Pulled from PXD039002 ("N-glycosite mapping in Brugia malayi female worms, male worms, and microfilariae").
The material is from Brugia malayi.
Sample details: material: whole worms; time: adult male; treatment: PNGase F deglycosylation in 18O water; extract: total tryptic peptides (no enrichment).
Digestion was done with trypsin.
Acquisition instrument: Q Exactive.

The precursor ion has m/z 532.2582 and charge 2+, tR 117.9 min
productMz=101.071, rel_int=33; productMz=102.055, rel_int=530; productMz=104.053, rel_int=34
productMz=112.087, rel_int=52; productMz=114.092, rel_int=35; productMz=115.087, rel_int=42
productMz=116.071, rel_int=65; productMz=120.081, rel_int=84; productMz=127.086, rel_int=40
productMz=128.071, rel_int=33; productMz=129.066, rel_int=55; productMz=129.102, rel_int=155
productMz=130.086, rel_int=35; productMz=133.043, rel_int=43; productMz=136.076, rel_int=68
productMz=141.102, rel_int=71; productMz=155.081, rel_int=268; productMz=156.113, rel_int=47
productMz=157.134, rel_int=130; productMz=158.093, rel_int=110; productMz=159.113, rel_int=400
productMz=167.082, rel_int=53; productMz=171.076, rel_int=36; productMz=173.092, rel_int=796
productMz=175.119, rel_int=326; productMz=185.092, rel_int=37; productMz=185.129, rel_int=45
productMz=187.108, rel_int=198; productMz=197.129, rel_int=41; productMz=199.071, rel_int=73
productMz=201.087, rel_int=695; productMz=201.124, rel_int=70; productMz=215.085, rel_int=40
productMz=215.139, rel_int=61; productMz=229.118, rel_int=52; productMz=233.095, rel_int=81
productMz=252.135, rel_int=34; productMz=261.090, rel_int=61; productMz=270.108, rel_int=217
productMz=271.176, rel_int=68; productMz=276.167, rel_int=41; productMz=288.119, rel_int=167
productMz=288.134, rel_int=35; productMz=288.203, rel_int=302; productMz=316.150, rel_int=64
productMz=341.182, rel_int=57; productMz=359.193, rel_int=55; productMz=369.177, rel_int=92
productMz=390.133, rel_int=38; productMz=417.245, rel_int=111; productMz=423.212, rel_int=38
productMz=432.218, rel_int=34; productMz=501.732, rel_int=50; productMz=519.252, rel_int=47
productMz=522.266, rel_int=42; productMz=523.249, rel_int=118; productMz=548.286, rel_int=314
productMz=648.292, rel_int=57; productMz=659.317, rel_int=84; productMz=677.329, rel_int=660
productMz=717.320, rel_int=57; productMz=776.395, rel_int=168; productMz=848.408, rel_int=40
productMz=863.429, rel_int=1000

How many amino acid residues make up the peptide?
9 residues in total.

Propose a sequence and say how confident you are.
AESVEMELR
Estimated probability: 0.99
Could also be: -

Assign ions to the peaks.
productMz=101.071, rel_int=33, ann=?; productMz=102.055, rel_int=530, ann=immonium E; productMz=104.053, rel_int=34, ann=immonium M
productMz=112.087, rel_int=52, ann=immonium R-NH3; productMz=114.092, rel_int=35, ann=?; productMz=115.087, rel_int=42, ann=?
productMz=116.071, rel_int=65, ann=?; productMz=120.081, rel_int=84, ann=?; productMz=127.086, rel_int=40, ann=?
productMz=128.071, rel_int=33, ann=?; productMz=129.066, rel_int=55, ann=?; productMz=129.102, rel_int=155, ann=?
productMz=130.086, rel_int=35, ann=?; productMz=133.043, rel_int=43, ann=?; productMz=136.076, rel_int=68, ann=?
productMz=141.102, rel_int=71, ann=?; productMz=155.081, rel_int=268, ann=?; productMz=156.113, rel_int=47, ann=?
productMz=157.134, rel_int=130, ann=?; productMz=158.093, rel_int=110, ann=y1-NH3; productMz=159.113, rel_int=400, ann=internal-SV-CO
productMz=167.082, rel_int=53, ann=?; productMz=171.076, rel_int=36, ann=?; productMz=173.092, rel_int=796, ann=a2
productMz=175.119, rel_int=326, ann=y1; productMz=185.092, rel_int=37, ann=?; productMz=185.129, rel_int=45, ann=?
productMz=187.108, rel_int=198, ann=internal-SV; productMz=197.129, rel_int=41, ann=?; productMz=199.071, rel_int=73, ann=?
productMz=201.087, rel_int=695, ann=b2; productMz=201.124, rel_int=70, ann=internal-VE-CO; productMz=215.085, rel_int=40, ann=?
productMz=215.139, rel_int=61, ann=?; productMz=229.118, rel_int=52, ann=internal-VE; productMz=233.095, rel_int=81, ann=internal-EM-CO
productMz=252.135, rel_int=34, ann=?; productMz=261.090, rel_int=61, ann=internal-EM; productMz=270.108, rel_int=217, ann=b3-H2O
productMz=271.176, rel_int=68, ann=y2-NH3; productMz=276.167, rel_int=41, ann=?; productMz=288.119, rel_int=167, ann=b3
productMz=288.134, rel_int=35, ann=?; productMz=288.203, rel_int=302, ann=y2; productMz=316.150, rel_int=64, ann=internal-ESV
productMz=341.182, rel_int=57, ann=?; productMz=359.193, rel_int=55, ann=?; productMz=369.177, rel_int=92, ann=b4-H2O
productMz=390.133, rel_int=38, ann=internal-EME; productMz=417.245, rel_int=111, ann=y3; productMz=423.212, rel_int=38, ann=y7-H2O^2
productMz=432.218, rel_int=34, ann=y7^2; productMz=501.732, rel_int=50, ann=?; productMz=519.252, rel_int=47, ann=?
productMz=522.266, rel_int=42, ann=?; productMz=523.249, rel_int=118, ann=precursor-H2O^2; productMz=548.286, rel_int=314, ann=y4
productMz=648.292, rel_int=57, ann=?; productMz=659.317, rel_int=84, ann=y5-H2O; productMz=677.329, rel_int=660, ann=y5
productMz=717.320, rel_int=57, ann=?; productMz=776.395, rel_int=168, ann=y6; productMz=848.408, rel_int=40, ann=?
productMz=863.429, rel_int=1000, ann=y7

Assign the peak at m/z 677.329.
mz=677.329; ion=y5; description=the last 5 residues (EMELR), charge 1+

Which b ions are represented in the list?
b2 and b3.